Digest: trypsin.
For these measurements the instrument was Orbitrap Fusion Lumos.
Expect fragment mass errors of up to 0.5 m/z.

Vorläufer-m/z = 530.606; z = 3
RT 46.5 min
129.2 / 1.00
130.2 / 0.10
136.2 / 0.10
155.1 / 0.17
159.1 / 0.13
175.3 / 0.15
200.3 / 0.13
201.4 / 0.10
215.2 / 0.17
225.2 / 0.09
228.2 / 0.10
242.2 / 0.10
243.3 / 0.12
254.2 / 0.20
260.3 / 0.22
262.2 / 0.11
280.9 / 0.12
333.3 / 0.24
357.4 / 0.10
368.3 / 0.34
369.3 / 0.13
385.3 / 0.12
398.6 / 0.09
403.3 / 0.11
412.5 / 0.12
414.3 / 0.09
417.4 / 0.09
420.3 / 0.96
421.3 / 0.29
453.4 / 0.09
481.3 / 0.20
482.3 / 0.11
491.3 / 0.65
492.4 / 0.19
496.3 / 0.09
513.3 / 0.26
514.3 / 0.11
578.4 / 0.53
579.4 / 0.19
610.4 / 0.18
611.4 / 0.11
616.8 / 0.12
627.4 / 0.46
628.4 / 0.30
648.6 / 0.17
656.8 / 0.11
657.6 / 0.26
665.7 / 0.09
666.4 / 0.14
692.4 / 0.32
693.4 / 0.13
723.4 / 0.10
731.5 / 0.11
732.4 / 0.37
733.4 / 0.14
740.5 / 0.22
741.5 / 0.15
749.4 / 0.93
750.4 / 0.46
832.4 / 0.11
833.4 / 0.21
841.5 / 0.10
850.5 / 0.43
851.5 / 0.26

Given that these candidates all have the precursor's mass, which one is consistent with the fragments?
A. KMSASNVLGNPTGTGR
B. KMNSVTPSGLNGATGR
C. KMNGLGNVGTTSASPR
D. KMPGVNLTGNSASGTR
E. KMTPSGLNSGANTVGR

D
The matched b and y ions number 7 for A, 8 for B, 7 for C, 21 for D and 7 for E.

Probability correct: 99%
Annotation: 420.3 = y4; 749.4 = y8; 491.3 = y5; 578.4 = y6; 750.4 = y8 isotope; 627.4 = b6; 850.5 = y9; 692.4 = y7; 513.3 = b5; 851.5 = y9 isotope; 333.3 = y3; 260.3 = b2; 740.5 = b7; 492.4 = y5 isotope; 579.4 = y6 isotope; 610.4 = b6-17; 175.3 = y1; 693.4 = y7 isotope; 412.5 = b8-18^2+; 731.5 = y15^2+ or y8-18; 514.3 = b5 isotope; 841.5 = b8; 723.4 = b7-17; 242.2 = b2-18; 496.3 = b5-17; 414.3 = b4